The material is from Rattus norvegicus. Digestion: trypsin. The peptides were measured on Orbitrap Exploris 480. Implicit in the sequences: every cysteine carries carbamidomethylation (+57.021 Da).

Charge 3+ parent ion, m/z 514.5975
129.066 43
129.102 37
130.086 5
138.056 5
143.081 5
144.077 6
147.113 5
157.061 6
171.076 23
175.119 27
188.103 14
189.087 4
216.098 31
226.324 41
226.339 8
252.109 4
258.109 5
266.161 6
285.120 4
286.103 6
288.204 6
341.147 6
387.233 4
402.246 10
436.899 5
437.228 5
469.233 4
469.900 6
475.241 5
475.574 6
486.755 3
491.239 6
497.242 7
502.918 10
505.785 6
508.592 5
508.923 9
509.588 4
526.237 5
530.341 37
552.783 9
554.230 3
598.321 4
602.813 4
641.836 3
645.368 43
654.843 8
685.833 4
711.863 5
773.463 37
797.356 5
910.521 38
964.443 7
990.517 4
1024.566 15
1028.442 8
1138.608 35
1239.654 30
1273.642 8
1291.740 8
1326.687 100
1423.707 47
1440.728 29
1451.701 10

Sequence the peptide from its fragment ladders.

Converting the precursor at m/z 514.5975 (3+) to neutral mass gives 1540.771 Da.

y ions, from the C-terminus, starting at water plus a proton (19.018):
y1 175.119: +156.101 = R
y2 288.204: +113.085 = L/I
y3 402.246: +114.042 = N
y4 530.341: +128.095 = K
y5 645.368: +115.027 = D
y6 773.463: +128.095 = K
y7 910.521: +137.058 = H
y8 1024.566: +114.045 = N
y9 1138.608: +114.042 = N
y10 1239.654: +101.046 = T
y11 1326.687: +87.033 = S
y12 1440.728: +114.041 = N
What remains between the final y ion and the whole peptide (MH+)? 101.05 = T

The matching peptide is TNSTNNHKDKNLR; 1540.771 Da is its calculated mass. These steps cannot tell L from I.

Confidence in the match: 0.99
Assignments: 171.076 (int(ST-H2O)), 175.119 (y1), 188.103 (a2), 189.087 (int(ST)), 216.098 (b2), 252.109 (int(NH)), 266.161 (int(HK)), 285.120 (b3-H2O), 286.103 (b3-NH3), 288.204 (y2), 387.233 (y6^2), 402.246 (y3), 508.592 (parent-H2O^3), 508.923 (parent-NH3^3), 530.341 (y4), 645.368 (y5), 654.843 (y11-H2O^2), 711.863 (y12-H2O^2), 773.463 (y6), 910.521 (y7), 1024.566 (y8), 1138.608 (y9), 1239.654 (y10), 1326.687 (y11), 1423.707 (y12-NH3), 1440.728 (y12)